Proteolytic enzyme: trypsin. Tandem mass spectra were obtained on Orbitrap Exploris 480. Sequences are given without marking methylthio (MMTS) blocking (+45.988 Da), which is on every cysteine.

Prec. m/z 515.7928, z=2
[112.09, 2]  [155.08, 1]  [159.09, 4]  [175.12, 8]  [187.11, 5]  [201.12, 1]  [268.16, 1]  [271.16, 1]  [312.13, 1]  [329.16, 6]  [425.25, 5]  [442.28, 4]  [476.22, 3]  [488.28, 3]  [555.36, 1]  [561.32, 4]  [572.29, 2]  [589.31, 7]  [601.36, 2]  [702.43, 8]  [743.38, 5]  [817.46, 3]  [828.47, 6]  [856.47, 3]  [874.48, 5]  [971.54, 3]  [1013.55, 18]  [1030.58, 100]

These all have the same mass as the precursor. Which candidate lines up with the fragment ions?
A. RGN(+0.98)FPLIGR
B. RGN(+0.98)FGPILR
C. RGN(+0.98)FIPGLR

C fits best. b and y ion matches: 8 for A, 9 for B and 11 for C.

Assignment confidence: 99%
Fragment ions: 175.12 y1, 442.28 y4, 555.36 y5, 702.43 y6, 817.46 y7, 874.48 y8, 329.16 b3, 476.22 b4, 589.31 b5, 743.38 b7, 856.47 b8, 425.25 y4-NH3, 312.13 b3-NH3, 572.29 b5-NH3, 561.32 a5, 828.47 a8, 1030.58 prec, 268.16 internal IPG, 112.09 imm. R-NH3